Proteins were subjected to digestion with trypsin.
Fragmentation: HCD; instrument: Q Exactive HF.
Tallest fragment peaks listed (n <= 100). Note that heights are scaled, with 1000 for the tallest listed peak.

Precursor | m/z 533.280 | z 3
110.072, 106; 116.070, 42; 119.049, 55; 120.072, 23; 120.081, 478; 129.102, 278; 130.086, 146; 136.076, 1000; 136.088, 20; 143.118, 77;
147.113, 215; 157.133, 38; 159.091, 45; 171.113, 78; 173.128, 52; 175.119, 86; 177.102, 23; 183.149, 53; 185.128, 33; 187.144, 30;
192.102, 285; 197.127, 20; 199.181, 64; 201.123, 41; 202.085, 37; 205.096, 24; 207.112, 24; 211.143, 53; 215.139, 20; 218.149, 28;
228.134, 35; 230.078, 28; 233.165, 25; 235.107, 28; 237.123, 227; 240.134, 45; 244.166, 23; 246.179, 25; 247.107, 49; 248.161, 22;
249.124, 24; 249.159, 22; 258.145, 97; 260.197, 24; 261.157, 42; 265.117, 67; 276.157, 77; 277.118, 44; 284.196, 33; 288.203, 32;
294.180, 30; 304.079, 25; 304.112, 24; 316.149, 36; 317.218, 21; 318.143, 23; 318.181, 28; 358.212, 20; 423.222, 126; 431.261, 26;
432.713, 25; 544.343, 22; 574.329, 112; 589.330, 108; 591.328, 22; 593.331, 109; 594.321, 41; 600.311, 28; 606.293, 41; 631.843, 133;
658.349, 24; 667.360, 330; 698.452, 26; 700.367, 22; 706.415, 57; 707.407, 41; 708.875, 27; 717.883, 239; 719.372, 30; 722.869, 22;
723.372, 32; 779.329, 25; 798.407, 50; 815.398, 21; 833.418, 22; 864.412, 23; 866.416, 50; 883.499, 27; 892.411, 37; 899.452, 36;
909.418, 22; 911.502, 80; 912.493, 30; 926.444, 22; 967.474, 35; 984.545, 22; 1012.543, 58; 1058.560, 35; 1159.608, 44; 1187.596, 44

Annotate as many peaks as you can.
- 120.08: Imm-F
- 129.10: y1-H2O
- 130.09: y1-NH3
- 136.08: Imm-Y
- 143.12: int. GI-CO
- 147.11: y1
- 171.11: int. GI
- 237.12: a2
- 247.11: b2-H2O
- 249.12: int. FE-CO
- 258.15: y2-H2O
- 265.12: b2
- 276.16: y2
- 277.12: int. FE
- 284.20: int. GIL
- 318.14: b3-H2O
- 318.18: int. GIF
- 423.22: y3
- 574.33: y10²⁺
- 593.33: y5
- 631.84: y11²⁺
- 658.35: y12-H2O²⁺
- 667.36: y12²⁺
- 706.42: y6
- 708.88: y13-H2O²⁺
- 717.88: y13²⁺
- 779.33: b7
- 892.41: b8

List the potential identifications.
YTADRDGILGIFEK
ID confidence: confident